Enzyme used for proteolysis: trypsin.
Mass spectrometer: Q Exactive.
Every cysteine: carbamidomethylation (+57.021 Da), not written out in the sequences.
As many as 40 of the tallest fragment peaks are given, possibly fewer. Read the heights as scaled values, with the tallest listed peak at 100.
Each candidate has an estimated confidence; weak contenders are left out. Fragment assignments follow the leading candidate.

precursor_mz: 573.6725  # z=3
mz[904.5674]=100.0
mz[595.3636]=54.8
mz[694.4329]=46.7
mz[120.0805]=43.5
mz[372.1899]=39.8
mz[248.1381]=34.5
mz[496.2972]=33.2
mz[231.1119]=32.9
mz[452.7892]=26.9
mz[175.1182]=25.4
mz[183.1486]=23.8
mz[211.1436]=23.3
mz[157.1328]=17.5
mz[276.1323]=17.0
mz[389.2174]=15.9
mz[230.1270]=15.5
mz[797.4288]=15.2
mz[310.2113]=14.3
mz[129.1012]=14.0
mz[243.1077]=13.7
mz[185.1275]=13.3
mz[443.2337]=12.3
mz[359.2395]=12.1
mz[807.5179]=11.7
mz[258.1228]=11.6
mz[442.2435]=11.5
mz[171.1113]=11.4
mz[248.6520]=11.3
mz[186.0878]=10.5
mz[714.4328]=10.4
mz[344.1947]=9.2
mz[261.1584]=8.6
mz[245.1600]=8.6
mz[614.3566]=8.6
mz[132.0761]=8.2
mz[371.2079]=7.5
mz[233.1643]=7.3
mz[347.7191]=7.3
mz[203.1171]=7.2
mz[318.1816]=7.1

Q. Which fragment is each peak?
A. 175.1182 y1; 359.2395 y3; 496.2972 y4; 248.6520 y4²⁺; 595.3636 y5; 694.4329 y6; 347.7191 y6²⁺; 807.5179 y7; 904.5674 y8; 452.7892 y8²⁺; 276.1323 b2; 389.2174 b3; 258.1228 b2-H2O; 371.2079 b3-H2O; 372.1899 b3-NH3; 442.2435 b4-H2O; 797.4288 b8-H2O; 248.1381 a2; 157.1328 int. LA-CO; 171.1113 int. LG; 183.1486 int. PL-CO; 185.1275 int. LA; 186.0878 int. GQ; 211.1436 int. PL; 233.1643 int. FL-CO; 243.1077 int. GGQ; 261.1584 int. FL; 310.2113 int. PLV; 120.0805 imm(F)

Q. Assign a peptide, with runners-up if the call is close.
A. QFLALGGQPLVVHALR
Posterior probability: 99%
Alternatives: nothing close

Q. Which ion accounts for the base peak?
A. The ion observed at m/z 904.5674 is y8. It represents the last 8 residues (PLVVHALR), charge 1+.